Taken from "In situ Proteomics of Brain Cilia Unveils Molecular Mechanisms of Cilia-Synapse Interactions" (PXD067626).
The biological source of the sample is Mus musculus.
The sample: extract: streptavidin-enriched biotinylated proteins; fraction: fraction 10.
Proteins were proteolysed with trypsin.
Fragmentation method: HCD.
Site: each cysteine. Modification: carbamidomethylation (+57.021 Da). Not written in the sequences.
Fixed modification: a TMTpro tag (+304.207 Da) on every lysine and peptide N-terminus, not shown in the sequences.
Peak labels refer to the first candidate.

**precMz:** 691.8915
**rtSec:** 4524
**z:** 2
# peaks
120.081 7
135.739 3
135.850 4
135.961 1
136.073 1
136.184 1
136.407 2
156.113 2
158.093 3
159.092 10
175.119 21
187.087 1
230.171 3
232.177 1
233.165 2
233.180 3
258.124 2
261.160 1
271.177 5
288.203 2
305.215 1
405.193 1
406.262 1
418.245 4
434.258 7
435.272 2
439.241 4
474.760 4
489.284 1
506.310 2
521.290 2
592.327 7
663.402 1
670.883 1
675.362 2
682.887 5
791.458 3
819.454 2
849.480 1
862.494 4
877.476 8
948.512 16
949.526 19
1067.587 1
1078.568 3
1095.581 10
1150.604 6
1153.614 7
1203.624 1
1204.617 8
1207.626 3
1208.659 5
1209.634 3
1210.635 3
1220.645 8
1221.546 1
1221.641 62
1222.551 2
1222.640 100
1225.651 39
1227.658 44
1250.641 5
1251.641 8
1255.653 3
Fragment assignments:
m/z 175.12: y1 +R
m/z 288.20: y2 +L
m/z 435.27: y3 +F
m/z 506.31: y4 +A
m/z 791.46: y6 +VW
m/z 862.49: y7 +A
m/z 949.53: y8 +S
m/z 434.26: b1 +E
m/z 521.29: b2 +S
m/z 592.33: b3 +A
m/z 877.48: b5 +VW
m/z 948.51: b6 +A
m/z 1095.58: b7 +F
m/z 1208.66: b8 +L
m/z 158.09: y1-NH3
m/z 271.18: y2-NH3
m/z 418.25: y3-NH3
m/z 489.28: y4-NH3
m/z 675.36: y5-NH3
m/z 406.26: a1
m/z 849.48: a5
m/z 1067.59: a7
m/z 682.89: prec-H2O^2
m/z 405.19: int(WAF)
m/z 120.08: Imm-F
m/z 159.09: Imm-W
m/z 305.22: tag ion
Peptide: ESAVWAFLR - 99%
Modified residues: only the fixed ones; Chemical formula: C59[13C]7H100N14[15N]2O16; Calculated mass: 1381.7679 Da; Precursor mass error: +0.4 ppm; Explained intensity: 31%; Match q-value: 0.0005; Organism: Mus musculus; Stretches of unproven order: V4-W5